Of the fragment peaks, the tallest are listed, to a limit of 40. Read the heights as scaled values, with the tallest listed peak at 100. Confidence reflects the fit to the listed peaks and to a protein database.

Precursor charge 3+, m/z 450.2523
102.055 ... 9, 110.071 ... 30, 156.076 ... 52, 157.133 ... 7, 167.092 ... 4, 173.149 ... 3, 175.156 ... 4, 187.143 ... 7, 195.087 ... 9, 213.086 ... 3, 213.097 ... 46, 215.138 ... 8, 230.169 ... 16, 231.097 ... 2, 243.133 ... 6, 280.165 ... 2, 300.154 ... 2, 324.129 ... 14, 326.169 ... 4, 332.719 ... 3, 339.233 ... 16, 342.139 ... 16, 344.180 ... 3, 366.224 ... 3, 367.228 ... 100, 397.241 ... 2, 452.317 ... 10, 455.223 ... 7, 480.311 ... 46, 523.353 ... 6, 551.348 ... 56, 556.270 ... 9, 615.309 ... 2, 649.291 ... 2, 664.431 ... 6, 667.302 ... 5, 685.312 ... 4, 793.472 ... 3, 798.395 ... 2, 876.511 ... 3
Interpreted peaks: [(102.055, "Imm-E"), (110.071, "Imm-H"), (156.076, "y1"), (187.143, "int TL-CO"), (195.087, "y2-H2O"), (213.086, "int ET-H2O"), (213.097, "y2"), (215.138, "int TL"), (230.169, "cleaved tag"), (231.097, "int ET"), (243.133, "int LE"), (300.154, "int LEG"), (324.129, "y3-H2O"), (326.169, "int LET-H2O"), (332.719, "b4²⁺"), (339.233, "a1"), (342.139, "y3"), (344.180, "int LET"), (367.228, "b1"), (397.241, "b5²⁺"), (452.317, "a2"), (455.223, "y4"), (480.311, "b2"), (523.353, "a3"), (551.348, "b3"), (556.270, "y5"), (664.431, "b4"), (667.302, "y6-H2O"), (685.312, "y6"), (793.472, "b5"), (798.395, "y7"), (876.511, "b6-H2O")]
Possible identities:
1. [TMT6plex]-HIALETLEGH, probability 99%
Elemental formula: C57[13C]4H98N15[15N]O18
Calculated mass: 1347.7350 Da
Precursor error: +0.1 ppm
From protein: Band 7 domain-containing protein (NEMVEDRAFT_v1g160746, A7RMZ4)
Residues: 100-109
Organism: Nematostella vectensis
Measured neutral mass: 1347.735 Da
Stretches of unproven order: none

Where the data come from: The sample was sourced from Nematostella vectensis. The sample: material: decellularized mesoglea (extracellular matrix). Proteolytic enzyme: trypsin. Measured on Q Exactive.